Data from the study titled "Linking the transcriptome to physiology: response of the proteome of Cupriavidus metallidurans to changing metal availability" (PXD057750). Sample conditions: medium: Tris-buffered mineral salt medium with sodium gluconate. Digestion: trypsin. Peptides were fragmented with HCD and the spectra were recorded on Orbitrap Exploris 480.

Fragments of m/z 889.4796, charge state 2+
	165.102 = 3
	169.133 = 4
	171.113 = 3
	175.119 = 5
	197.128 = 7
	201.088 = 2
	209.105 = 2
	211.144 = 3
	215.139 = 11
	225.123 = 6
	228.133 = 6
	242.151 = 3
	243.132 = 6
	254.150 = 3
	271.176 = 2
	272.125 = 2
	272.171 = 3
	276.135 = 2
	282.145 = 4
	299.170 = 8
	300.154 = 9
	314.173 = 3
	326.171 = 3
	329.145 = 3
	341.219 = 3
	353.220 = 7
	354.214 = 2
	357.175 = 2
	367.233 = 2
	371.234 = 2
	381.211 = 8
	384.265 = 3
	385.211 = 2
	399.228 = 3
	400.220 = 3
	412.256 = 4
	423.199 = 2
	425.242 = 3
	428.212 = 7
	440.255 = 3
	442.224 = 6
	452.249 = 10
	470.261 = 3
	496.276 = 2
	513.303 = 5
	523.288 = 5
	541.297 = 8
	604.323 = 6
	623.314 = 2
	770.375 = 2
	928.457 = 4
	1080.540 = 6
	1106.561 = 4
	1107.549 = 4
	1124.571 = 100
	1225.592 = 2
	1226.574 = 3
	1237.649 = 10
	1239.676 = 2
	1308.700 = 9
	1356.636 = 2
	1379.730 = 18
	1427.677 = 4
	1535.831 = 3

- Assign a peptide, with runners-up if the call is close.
  EIGVAAIPVSAFYSTPR
Chance of being right: 0.99

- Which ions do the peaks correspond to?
  169.133 [int(PV-CO)], 171.113 [int(IG)], 175.119 [y1], 197.128 [int(PV)], 211.144 [int(IP)], 215.139 [a2], 225.123 [b2-H2O], 228.133 [int(GVA)], 242.151 [int(VAA)], 243.132 [b2], 272.171 [y2], 282.145 [b3-H2O], 299.170 [int(GVAA)], 300.154 [b3], 341.219 [int(IGVA)], 353.220 [int(AAIP)], 381.211 [b4-H2O], 399.228 [b4], 452.249 [b5-H2O], 470.261 [b5], 513.303 [a6], 523.288 [b6-H2O], 541.297 [b6], 623.314 [y5], 770.375 [y6], 928.457 [y8], 1106.561 [y10-H2O], 1107.549 [y10-NH3], 1124.571 [y10], 1237.649 [y11], 1308.700 [y12], 1379.730 [y13], 1535.831 [y15]

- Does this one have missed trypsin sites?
  Zero missed sites.

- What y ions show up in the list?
  y1, y2, y5, y6, y8, y10, y11, y12, y13 and y15.

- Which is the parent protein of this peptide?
  Methionine aminotransferase, PLP-dependent (ybdL, Q1LPR4), residues 347 to 363.